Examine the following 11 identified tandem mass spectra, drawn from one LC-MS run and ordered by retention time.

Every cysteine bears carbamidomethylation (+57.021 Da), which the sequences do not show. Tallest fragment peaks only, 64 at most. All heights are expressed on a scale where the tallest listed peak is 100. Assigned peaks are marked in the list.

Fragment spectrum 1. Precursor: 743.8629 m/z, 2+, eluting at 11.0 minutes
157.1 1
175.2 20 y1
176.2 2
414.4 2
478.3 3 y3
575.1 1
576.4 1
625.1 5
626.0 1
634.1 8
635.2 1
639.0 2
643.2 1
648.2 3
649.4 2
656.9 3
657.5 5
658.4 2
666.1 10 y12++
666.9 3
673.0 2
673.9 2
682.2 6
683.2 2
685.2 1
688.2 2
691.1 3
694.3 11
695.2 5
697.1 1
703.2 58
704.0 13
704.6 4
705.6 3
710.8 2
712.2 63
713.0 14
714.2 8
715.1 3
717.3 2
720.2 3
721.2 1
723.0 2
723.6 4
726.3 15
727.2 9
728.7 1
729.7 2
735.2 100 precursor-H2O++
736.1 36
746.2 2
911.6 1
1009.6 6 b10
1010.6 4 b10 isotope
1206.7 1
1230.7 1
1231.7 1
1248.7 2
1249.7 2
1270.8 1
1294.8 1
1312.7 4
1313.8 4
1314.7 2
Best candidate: RPSGSPQPSDM(+15.99)RR (0.90)

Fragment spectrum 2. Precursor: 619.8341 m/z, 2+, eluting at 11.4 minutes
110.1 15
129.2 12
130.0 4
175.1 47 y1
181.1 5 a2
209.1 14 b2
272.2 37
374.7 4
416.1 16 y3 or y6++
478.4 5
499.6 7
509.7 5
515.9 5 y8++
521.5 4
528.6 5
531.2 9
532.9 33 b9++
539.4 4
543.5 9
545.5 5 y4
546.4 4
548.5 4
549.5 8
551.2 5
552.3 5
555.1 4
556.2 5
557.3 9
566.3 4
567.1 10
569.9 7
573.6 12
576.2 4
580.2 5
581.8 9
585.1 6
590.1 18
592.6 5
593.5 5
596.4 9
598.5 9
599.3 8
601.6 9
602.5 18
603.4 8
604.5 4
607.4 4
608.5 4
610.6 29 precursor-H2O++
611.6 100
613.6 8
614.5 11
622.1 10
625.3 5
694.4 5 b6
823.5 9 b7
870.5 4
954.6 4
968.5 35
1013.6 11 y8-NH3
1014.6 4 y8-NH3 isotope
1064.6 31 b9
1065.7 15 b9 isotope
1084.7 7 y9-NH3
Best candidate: HAAEREELKR (0.95)

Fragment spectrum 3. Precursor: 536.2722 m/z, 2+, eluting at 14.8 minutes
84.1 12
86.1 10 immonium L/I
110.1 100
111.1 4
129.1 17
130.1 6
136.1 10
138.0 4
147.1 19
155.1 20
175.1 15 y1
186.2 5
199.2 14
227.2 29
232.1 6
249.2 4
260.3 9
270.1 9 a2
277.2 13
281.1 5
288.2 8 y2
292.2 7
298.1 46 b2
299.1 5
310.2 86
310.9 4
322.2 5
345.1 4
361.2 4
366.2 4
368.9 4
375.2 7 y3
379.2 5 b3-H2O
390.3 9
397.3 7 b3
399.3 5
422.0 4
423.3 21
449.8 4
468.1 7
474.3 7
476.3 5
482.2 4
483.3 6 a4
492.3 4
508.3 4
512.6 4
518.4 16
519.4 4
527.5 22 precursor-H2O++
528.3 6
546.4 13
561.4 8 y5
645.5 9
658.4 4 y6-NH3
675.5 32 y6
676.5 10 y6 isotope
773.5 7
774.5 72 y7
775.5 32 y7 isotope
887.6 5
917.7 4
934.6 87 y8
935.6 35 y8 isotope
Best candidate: HCVNSVSIR (0.99)

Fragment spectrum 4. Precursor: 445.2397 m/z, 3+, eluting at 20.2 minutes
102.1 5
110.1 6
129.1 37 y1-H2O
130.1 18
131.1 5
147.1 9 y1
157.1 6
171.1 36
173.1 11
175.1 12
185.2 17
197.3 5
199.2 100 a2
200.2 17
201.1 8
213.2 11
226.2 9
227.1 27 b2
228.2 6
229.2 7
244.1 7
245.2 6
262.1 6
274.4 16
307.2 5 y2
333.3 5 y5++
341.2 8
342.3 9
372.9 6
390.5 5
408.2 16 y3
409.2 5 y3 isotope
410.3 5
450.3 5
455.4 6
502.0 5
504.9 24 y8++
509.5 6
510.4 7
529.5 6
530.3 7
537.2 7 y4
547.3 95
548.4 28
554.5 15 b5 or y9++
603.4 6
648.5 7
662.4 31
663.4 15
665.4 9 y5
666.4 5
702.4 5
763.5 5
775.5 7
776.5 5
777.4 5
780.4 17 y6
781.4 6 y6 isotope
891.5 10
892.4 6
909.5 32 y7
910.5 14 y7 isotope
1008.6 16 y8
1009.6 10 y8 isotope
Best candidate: LIVVEDKETCK (0.99)

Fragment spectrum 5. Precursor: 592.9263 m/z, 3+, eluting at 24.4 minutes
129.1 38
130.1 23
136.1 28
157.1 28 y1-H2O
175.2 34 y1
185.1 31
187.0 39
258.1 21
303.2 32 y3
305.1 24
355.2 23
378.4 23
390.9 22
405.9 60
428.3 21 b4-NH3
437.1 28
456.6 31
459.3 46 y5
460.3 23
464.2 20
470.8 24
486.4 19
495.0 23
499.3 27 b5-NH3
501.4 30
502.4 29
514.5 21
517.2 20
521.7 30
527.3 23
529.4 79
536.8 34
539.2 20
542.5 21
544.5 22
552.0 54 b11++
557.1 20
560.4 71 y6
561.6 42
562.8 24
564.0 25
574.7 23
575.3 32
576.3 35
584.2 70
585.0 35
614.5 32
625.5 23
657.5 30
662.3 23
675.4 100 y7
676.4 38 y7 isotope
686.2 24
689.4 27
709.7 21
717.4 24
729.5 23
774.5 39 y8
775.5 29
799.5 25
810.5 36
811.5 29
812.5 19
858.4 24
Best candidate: QSNDADGEGEVDTGVAGR (0.90)

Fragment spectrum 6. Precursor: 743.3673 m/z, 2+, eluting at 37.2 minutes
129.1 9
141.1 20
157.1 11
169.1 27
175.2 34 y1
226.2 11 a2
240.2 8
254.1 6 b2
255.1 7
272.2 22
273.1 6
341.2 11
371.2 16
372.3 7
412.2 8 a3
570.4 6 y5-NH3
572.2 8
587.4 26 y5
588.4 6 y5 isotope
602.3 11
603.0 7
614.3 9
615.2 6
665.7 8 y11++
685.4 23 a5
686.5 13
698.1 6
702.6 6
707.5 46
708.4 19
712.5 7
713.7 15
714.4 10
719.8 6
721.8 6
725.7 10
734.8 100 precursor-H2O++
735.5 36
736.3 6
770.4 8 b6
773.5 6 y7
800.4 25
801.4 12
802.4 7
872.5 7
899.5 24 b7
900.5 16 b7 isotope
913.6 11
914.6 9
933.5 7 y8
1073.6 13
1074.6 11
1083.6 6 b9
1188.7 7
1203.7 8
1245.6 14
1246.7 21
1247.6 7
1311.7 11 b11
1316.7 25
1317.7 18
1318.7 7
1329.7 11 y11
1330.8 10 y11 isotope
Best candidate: RPWLCGEPSVER (0.99)

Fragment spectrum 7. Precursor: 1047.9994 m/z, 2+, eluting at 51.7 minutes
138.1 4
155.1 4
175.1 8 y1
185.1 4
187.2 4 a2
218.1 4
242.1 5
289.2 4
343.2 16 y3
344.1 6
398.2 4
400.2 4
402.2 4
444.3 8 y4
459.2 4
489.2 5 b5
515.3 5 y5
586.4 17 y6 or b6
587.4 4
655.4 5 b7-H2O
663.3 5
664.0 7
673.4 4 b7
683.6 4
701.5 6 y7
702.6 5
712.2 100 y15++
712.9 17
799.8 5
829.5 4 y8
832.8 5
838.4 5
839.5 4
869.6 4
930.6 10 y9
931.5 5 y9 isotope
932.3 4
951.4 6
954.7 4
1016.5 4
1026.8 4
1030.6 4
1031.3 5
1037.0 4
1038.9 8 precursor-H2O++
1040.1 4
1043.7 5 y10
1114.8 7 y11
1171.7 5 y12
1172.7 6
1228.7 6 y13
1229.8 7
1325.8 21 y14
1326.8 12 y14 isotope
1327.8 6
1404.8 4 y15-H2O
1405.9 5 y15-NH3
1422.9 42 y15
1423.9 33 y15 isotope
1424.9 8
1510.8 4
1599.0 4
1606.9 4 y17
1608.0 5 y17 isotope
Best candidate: DVGCGPSPPGGALTQDAATPAR (0.99)

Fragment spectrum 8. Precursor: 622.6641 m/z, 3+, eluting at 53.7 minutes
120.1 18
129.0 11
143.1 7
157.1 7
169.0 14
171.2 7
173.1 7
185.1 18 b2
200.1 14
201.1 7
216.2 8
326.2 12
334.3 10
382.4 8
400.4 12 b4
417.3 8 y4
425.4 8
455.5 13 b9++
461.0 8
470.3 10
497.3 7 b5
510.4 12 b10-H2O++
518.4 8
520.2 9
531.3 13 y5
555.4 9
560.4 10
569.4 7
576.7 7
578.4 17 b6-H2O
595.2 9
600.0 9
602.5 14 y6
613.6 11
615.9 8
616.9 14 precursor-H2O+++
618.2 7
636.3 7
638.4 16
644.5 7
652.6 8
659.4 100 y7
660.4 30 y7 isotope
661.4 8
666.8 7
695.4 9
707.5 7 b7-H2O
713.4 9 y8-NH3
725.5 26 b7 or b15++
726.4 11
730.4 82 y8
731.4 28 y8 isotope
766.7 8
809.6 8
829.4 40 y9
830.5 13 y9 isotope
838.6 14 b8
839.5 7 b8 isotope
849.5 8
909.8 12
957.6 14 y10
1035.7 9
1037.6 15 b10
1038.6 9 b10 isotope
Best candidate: LASQPVELAQVAGANNGAR (0.99)

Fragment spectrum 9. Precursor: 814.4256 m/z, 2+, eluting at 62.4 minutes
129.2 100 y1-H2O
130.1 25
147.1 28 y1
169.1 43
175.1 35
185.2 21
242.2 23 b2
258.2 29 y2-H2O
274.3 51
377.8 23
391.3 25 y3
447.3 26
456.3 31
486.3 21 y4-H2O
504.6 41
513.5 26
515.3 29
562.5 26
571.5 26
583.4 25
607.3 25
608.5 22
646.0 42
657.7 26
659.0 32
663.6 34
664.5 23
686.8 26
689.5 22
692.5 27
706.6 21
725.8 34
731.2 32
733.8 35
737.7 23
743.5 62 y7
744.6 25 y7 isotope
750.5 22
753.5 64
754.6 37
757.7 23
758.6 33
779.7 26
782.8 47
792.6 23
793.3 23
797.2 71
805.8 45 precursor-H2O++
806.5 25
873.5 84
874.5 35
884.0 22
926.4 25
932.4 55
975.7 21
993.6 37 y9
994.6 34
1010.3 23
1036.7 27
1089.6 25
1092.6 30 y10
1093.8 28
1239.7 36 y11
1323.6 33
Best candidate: IKFM(+15.99)VSYPAALDEK (0.99)

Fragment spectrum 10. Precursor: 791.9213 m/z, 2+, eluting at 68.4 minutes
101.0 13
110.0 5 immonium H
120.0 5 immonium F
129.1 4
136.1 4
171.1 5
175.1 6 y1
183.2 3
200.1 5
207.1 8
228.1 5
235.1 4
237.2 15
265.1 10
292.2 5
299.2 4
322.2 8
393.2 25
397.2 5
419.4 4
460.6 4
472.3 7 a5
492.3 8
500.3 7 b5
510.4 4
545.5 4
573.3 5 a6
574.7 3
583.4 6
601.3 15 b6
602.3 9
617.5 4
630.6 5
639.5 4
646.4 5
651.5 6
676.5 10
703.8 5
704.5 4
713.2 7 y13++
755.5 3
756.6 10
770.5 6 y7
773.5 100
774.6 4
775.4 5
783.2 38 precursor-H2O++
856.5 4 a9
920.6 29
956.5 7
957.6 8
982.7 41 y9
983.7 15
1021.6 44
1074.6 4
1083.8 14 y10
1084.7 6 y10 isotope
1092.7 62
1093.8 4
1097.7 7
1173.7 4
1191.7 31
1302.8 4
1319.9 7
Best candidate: SAFGHTPDAVAQLLR (0.99)

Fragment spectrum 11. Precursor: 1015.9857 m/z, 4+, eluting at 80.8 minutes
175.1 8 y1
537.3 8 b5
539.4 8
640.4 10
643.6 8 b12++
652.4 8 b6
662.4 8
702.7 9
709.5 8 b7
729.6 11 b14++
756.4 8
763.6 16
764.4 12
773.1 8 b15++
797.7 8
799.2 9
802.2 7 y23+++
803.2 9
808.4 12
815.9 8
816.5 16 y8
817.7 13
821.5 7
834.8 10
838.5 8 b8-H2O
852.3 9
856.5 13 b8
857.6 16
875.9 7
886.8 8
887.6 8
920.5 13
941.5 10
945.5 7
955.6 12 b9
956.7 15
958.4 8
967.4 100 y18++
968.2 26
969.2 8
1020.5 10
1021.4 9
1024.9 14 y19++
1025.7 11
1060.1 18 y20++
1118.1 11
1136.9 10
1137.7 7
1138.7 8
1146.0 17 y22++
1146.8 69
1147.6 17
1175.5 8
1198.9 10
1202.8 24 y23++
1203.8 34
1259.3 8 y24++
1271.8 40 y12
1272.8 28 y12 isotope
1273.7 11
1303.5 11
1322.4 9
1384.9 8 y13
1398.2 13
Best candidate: SQHAIDGFVSDQGDSLLGDADPANEHLPTEQPLSSVSAR (0.99)

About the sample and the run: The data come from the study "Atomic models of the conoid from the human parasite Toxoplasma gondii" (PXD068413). Sample: Toxoplasma gondii. Protein digestion was performed with trypsin. Analysis was carried out on Orbitrap Eclipse. Expect fragment mass errors of up to 0.5 m/z.